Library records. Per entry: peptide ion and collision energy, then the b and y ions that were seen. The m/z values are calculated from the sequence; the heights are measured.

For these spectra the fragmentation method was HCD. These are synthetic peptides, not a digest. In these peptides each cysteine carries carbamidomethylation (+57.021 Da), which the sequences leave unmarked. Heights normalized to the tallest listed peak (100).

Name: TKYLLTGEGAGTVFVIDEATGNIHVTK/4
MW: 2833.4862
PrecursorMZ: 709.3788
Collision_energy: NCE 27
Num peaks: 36
147.113 45 y1
230.150 36 b2
248.160 45 y2
347.229 27 y3
393.213 9 b3
435.246 9 y8(2+)
470.764 18 y9(2+)
482.261 9 b9(2+)
484.288 36 y4
506.297 27 b4
592.799 27 y11(2+)
596.814 9 b12(2+)
619.381 27 b5
649.341 82 y12(2+)
698.875 45 y13(2+)
720.429 18 b6
768.436 45 y7
769.417 18 b15(2+)
772.409 100 y14(2+)
821.944 27 y15(2+)
869.484 64 y8
872.467 27 y16(2+)
900.978 36 y17(2+)
906.493 18 b8
936.497 9 y18(2+)
940.521 45 y9
963.515 18 b9
965.007 36 y19(2+)
1034.552 18 b10
1069.564 18 y10
1091.573 9 b11
1119.568 27 b22(2+)
1184.591 45 y11
1192.621 18 b12
1297.675 27 y12
1396.743 9 y13

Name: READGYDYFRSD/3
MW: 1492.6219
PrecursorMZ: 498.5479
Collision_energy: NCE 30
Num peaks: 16
134.045 13 y1
221.077 4 y2
262.627 2 y4(2+)
286.151 2 b2
344.158 9 y5(2+)
357.188 6 b3
377.178 20 y3
472.215 27 b4
524.246 84 y4
529.237 100 b5
637.283 2 b10(2+)
687.310 54 y5
692.300 26 b6
802.337 48 y6
807.327 44 b7
970.390 3 b8

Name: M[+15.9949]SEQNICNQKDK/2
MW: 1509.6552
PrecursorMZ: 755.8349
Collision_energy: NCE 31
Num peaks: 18
147.113 14 y1
235.075 62 b2
262.140 39 y2
364.117 56 b3
390.235 24 y3
492.176 17 b4
574.280 15 y9(2+)
606.219 15 b5
632.336 35 y5
638.801 21 y10(2+)
682.317 31 y11(2+)
719.303 26 b6
792.367 100 y6
905.451 42 y7
1019.494 66 y8
1147.552 40 y9
1276.595 29 y10
1363.627 11 y11

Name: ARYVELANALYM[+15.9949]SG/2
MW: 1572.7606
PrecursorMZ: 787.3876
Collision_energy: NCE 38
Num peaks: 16
163.071 12 y2
228.146 11 b2
310.107 42 y3
391.209 6 b3
402.224 15 b7(2+)
459.246 21 b8(2+)
473.170 8 y4
490.277 11 b4
494.764 45 b9(2+)
619.320 58 b5
732.404 37 b6
803.441 46 b7
917.484 72 b8
988.521 100 b9
1101.605 60 b10
1264.668 14 b11

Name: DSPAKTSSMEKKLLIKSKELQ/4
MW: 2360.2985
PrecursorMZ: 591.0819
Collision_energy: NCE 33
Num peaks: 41
147.076 100 y1
203.066 45 b2
260.160 17 y2
300.119 2 b3
366.716 13 y6(2+)
371.156 2 b4
389.203 1 y3
423.258 5 y7(2+)
443.294 5 y11(3+)
479.800 4 y8(2+)
517.298 10 y4
529.988 4 y13(3+)
558.999 4 y14(3+)
586.666 4 b16(3+)
588.010 2 y15(3+)
600.299 1 b6
600.390 13 y10(2+)
604.330 41 y5
621.692 10 y16(3+)
645.822 2 b12(2+)
658.375 12 b18(3+)
664.391 24 y17(3+)
688.070 20 y18(3+)
701.389 7 b19(3+)
702.364 4 b13(2+)
720.420 54 y19(3+)
728.958 10 y12(2+)
732.425 30 y6
739.084 10 b20(3+)
758.906 7 b14(2+)
774.363 4 b8
794.479 7 y13(2+)
815.448 4 b15(2+)
837.995 5 y14(2+)
845.509 10 y7
881.511 7 y15(2+)
932.035 13 y16(2+)
958.593 8 y8
996.082 5 y17(2+)
1031.601 5 y18(2+)
1071.677 4 y9

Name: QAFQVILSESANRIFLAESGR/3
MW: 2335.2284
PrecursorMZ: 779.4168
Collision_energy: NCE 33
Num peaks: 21
175.119 16 y1
200.103 16 b2
319.172 12 y3
347.171 23 b3
475.230 4 b4
519.252 2 y5
574.298 7 b5
581.820 2 y10(2+)
617.339 2 y11(2+)
632.336 5 y6
660.855 17 y12(2+)
725.376 9 y13(2+)
768.892 50 y14(2+)
779.405 58 y7
825.434 75 y15(2+)
881.976 100 y16(2+)
892.489 5 y8
931.510 60 y17(2+)
995.539 38 y18(2+)
1069.074 39 y19(2+)
1104.592 7 y20(2+)

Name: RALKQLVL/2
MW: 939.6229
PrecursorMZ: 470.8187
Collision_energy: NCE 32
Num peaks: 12
132.102 9 y1
228.146 6 b2
231.170 33 y2
235.166 2 b4(2+)
299.195 30 b5(2+)
341.230 51 b3
355.737 100 b6(2+)
405.271 36 b7(2+)
469.325 79 b4
597.383 58 b5
710.467 41 b6
809.536 5 b7

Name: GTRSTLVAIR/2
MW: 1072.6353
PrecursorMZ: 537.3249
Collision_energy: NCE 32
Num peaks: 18
159.076 16 b2
175.119 100 y1
288.203 7 y2
315.178 25 b3
358.208 5 b7(2+)
359.240 16 y3
393.727 3 b8(2+)
402.210 3 b4
450.269 9 b9(2+)
458.309 21 y4
503.257 3 b5
571.393 18 y5
616.341 13 b6
672.440 24 y6
715.410 34 b7
759.472 71 y7
786.447 69 b8
899.531 57 b9

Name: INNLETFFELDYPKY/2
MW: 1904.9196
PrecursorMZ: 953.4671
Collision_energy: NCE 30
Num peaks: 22
182.081 2 y1
228.134 74 b2
310.176 19 y2
342.177 100 b3
407.229 92 y3
455.261 20 b4
570.292 49 y4
584.304 9 b5
685.319 25 y5
798.403 23 y6
832.420 3 b7
927.446 26 y7
979.488 3 b8
1074.514 40 y8
1108.531 3 b9
1221.583 37 y9
1322.630 61 y10
1336.642 2 b11
1451.673 62 y11
1564.757 15 y12
1678.800 13 y13
1792.843 1 y14

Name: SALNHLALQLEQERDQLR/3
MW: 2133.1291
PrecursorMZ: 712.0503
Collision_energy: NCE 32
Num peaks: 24
159.076 7 b2
175.119 9 y1
272.160 8 b3
344.198 2 y5(2+)
386.203 1 b4
416.262 13 y3
472.749 8 y7(2+)
523.262 12 b5
531.289 3 y4
593.812 3 y9(2+)
636.346 9 b6
657.842 9 y10(2+)
707.383 5 b7
714.384 20 y11(2+)
749.902 100 y12(2+)
806.444 94 y13(2+)
820.468 1 b8
859.945 3 b15(2+)
874.974 58 y14(2+)
923.974 4 b16(2+)
931.995 48 y15(2+)
948.526 3 b9
980.516 2 b17(2+)
988.537 12 y16(2+)

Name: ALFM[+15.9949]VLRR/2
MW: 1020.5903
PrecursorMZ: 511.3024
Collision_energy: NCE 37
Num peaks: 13
175.119 100 y1
185.128 56 b2
272.190 8 y4(2+)
331.220 5 y2
332.197 19 b3
345.708 2 y5(2+)
419.242 16 y6(2+)
475.784 3 y7(2+)
543.373 12 y4
578.301 1 b5
690.408 3 y5
837.476 3 y6
847.486 5 b7

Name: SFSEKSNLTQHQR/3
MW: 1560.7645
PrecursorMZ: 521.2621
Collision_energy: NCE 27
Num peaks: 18
175.119 2 y1
220.622 2 y3(2+)
235.108 14 b2
303.178 4 y2
322.140 2 b3
335.175 4 y5(2+)
440.236 12 y3
492.254 16 y8(2+)
556.302 11 y9(2+)
568.295 13 y4
620.823 10 y10(2+)
664.339 100 y11(2+)
669.343 11 y5
737.873 3 y12(2+)
780.352 5 b7
782.427 2 y6
893.436 4 b8
983.502 3 y8

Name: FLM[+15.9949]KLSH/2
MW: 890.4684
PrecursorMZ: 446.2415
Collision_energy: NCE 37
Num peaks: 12
156.077 100 y1
242.648 2 y4(2+)
243.109 87 y2
261.160 25 b2
316.165 14 y5(2+)
356.193 44 y3
372.707 17 y6(2+)
408.195 6 b3
484.288 50 y4
631.323 33 y5
649.374 2 b5
744.407 9 y6

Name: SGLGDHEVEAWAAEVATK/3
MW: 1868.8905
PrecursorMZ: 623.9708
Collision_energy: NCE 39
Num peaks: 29
145.061 15 b2
147.113 46 y1
248.160 88 y2
258.145 5 b3
315.166 4 b4
319.198 96 y3
348.651 4 b7(2+)
398.185 2 b8(2+)
418.266 65 y4
438.235 1 y8(2+)
462.707 5 b9(2+)
498.225 2 b10(2+)
547.309 36 y5
567.252 30 b6
591.265 5 b11(2+)
618.346 96 y6
626.783 4 b12(2+)
689.383 100 y7
696.295 62 b7
720.859 1 y13(2+)
778.373 2 y14(2+)
795.363 39 b8
863.426 1 y16(2+)
875.462 15 y8
924.406 54 b9
946.499 7 y9
995.443 64 b10
1075.542 3 y10
1181.522 3 b11